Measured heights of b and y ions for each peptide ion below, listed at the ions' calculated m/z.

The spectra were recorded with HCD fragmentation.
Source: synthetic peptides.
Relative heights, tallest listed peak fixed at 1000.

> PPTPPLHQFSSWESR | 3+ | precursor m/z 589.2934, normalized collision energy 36
175.119(100) y1+
195.113(90) b2+
262.151(350) y2+
296.160(100) b3+
370.708(90) b7++
391.194(70) y3+
393.213(20) b4+
434.737(120) b8++
508.272(20) b9++
577.273(100) y4+
582.265(170) y9++
603.350(320) b6+
638.807(30) y10++
664.305(180) y5+
687.333(230) y11++
688.343(30) b12++
735.860(1000) y12++
740.409(170) b7+
751.337(430) y6+
786.384(30) y13++
898.405(520) y7+
1026.464(350) y8+
1163.523(150) y9+
1276.607(60) y10+
1373.660(120) y11+
1375.679(20) b12+
1470.712(20) y12+

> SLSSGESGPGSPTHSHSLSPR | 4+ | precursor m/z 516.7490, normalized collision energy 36
175.119(520) y1+
201.123(680) b2+
272.172(200) y2+
288.155(140) b3+
348.693(60) y6++
359.204(240) y3+
373.528(50) y10+++
453.897(330) y13+++
460.738(400) y8++
472.288(150) y4+
472.904(90) y14+++
511.262(200) y9++
559.320(510) y5+
559.789(1000) y10++
603.305(350) y11++
631.815(530) y12++
680.342(910) y13++
696.379(450) y6+
708.853(590) y14++
752.369(520) y15++
783.411(650) y7+
845.401(90) y17++
859.379(60) b10+
920.470(310) y8+
1021.517(140) y9+
1118.570(380) y10+
1205.602(50) y11+
1262.624(70) y12+

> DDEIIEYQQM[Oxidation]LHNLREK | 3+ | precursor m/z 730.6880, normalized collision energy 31
147.113(10) y1+
231.061(470) b2+
276.155(20) y2+
360.104(990) b3+
432.257(40) y3+
473.188(260) b4+
545.341(40) y4+
586.272(40) b5+
592.814(30) y9++
656.843(70) y10++
659.383(90) y5+
715.314(10) b6+
738.375(370) y11++
796.442(90) y6+
802.896(610) y12++
859.438(1000) y13++
909.526(50) y7+
915.980(230) y14++
980.501(50) y15++
1056.562(30) y8+
1184.620(40) y9+

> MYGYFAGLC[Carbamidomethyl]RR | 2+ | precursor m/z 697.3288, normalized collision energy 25
175.119(1000) y1+
295.111(710) b2+
331.220(170) y2+
352.133(750) b3+
366.700(100) y6++
440.235(170) y7++
515.196(340) b4+
521.766(180) y8++
550.277(460) y9++
604.335(110) y4+
631.809(410) y10++
661.356(330) y5+
662.264(140) b5+
732.393(270) y6+
733.301(140) b6+
879.462(110) y7+
1099.547(130) y9+
1219.539(520) b10+

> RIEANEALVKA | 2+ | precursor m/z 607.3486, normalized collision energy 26
218.150(400) y2+
317.218(110) y3+
357.182(40) b6++
392.701(150) b7++
399.235(10) b3+
430.302(20) y4+
449.243(100) b8++
498.777(40) b9++
501.340(40) y5+
562.825(20) b10++
584.315(20) b5+
713.358(80) b6+
784.395(230) b7+
815.462(10) y8+
897.479(550) b8+
996.547(1000) b9+
1057.589(10) y10+

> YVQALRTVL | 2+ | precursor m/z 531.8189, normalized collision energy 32
132.102(60) y1+
263.139(160) b2+
366.214(10) b6++
391.198(60) b3+
400.753(10) y7++
416.737(10) b7++
462.235(20) b4+
488.319(70) y4+
601.403(160) y5+
672.440(460) y6+
731.420(30) b6+
800.499(1000) y7+
832.468(50) b7+
899.567(100) y8+
931.536(30) b8+

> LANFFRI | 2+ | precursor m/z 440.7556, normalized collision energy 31
132.102(70) y1+
185.128(300) b2+
299.171(70) b3+
435.271(170) y3+
582.340(300) y4+
696.383(1000) y5+
767.420(620) y6+

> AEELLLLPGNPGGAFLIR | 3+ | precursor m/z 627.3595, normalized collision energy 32
175.119(160) y1+
201.087(280) b2+
288.203(60) y2+
330.130(240) b3+
401.287(30) y3+
415.748(480) y8++
443.214(210) b4+
472.769(80) y9++
548.355(130) y4+
549.806(710) y11++
556.298(300) b5+
606.348(260) y12++
619.393(50) y5+
669.382(280) b6+
676.414(220) y6+
733.436(330) y7+
782.466(50) b7+
830.488(1000) y8+
944.531(60) y9+
1001.553(200) y10+
1098.605(250) y11+

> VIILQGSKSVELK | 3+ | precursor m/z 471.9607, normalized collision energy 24
147.113(20) y1+
213.160(130) b2+
260.197(60) y2+
488.277(70) y9++
544.819(180) y10++
601.361(1000) y11++
657.903(180) y12++
847.488(40) y8+
975.547(30) y9+

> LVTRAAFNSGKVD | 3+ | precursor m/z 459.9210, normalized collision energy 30
134.045(280) y1+
213.160(270) b2+
233.113(170) y2+
253.134(30) y5++
271.176(20) b5++
306.695(40) b6++
361.208(100) y3+
418.230(220) y4+
470.309(50) b4+
505.262(300) y5+
509.277(40) b10++
532.778(30) y10++
573.325(60) b11++
583.302(1000) y11++
612.383(470) b6+
619.305(260) y6+
632.836(470) y12++
759.451(230) b7+
766.373(60) y7+
873.494(60) b8+

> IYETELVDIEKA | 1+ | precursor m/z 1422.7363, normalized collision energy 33
218.150(500) y2+
277.155(810) b2+
347.193(170) y3+
406.197(610) b3+
460.277(180) y4+
507.245(340) b4+
575.304(500) y5+
636.288(1000) b5+
674.372(280) y6+
749.372(360) b6+
787.456(130) y7+
848.440(100) b7+
963.467(160) b8+

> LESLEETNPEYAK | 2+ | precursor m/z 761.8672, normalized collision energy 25
147.113(90) y1+
218.150(220) y2+
243.134(950) b2+
330.166(630) b3+
381.213(170) y3+
443.250(110) b4+
510.256(30) y4+
540.746(60) y9++
572.293(130) b5+
597.288(40) y10++
607.309(680) y5+
640.804(130) y11++
701.335(70) b6+
705.325(40) y12++
721.352(340) y6+
802.383(50) b7+
822.399(590) y7+
916.426(60) b8+
951.442(770) y8+
1080.484(1000) y9+
1142.521(20) b10+
1193.568(240) y10+
1280.600(950) y11+
1305.584(30) b11+
1376.622(10) b12+
1409.643(60) y12+